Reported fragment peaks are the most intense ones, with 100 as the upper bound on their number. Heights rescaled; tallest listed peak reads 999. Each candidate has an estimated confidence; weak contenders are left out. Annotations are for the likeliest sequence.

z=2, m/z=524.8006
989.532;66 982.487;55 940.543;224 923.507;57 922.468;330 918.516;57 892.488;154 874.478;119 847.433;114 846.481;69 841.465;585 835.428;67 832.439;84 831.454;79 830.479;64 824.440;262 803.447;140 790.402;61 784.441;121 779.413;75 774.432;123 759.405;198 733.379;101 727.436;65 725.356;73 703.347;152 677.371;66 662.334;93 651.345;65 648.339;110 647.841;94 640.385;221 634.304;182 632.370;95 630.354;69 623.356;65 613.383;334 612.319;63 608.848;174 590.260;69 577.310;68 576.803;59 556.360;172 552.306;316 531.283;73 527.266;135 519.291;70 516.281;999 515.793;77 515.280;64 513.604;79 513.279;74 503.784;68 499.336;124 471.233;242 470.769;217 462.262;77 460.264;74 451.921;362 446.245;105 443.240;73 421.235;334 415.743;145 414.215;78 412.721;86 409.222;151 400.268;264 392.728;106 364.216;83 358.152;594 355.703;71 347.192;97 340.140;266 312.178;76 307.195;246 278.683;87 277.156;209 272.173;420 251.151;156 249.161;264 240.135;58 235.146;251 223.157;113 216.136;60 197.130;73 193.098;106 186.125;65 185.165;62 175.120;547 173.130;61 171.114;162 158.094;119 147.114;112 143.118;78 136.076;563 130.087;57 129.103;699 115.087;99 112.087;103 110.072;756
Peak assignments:
175.12 → y1 +R
409.22 → y3 +YA
651.35 → y5 +LE
779.41 → y6 +Q
892.49 → y7 +L
640.39 → b5
803.45 → b6 +Y
874.48 → b7 +A
158.09 → y1-NH3
623.36 → b5-NH3
312.18 → b5-NH3^2
515.79 → precursor-H2O^2
516.28 → precursor-NH3^2
112.09 → immonium R-NH3
136.08 → immonium Y
Best match: RLQLEYAR
Confidence: 98%
Molecular formula: C46H77N15O13
Precursor mass error: +3.9 ppm
Matched intensity: 21%
Cleavages seen: 6 of 7
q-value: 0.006
Taxon: Acididesulfobacillus acetoxydans
Observed mass: 1047.587 Da
Probably co-isolated: GYHLYVGGNGGVKPR/3 at m/z 525.28, with y2 272.17, b3 358.15, y3 400.27, y4 499.34, y5 556.36, y6 613.38, b5 634.30, y9 841.47, y10 940.54

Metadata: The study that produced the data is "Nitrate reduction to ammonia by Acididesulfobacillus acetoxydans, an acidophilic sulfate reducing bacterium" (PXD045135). In terms of species, the sample is from Acididesulfobacillus acetoxydans. Experimental condition: strain: DSM 29876; material: cells; medium: anoxic basal medium with glycerol and yeast extract; time: mid-exponential phase; treatment: nitrate as electron acceptor (20 mM nitrate). Protein digestion was performed with trypsin. MS/MS on Orbitrap Exploris 480, fragmentation by HCD.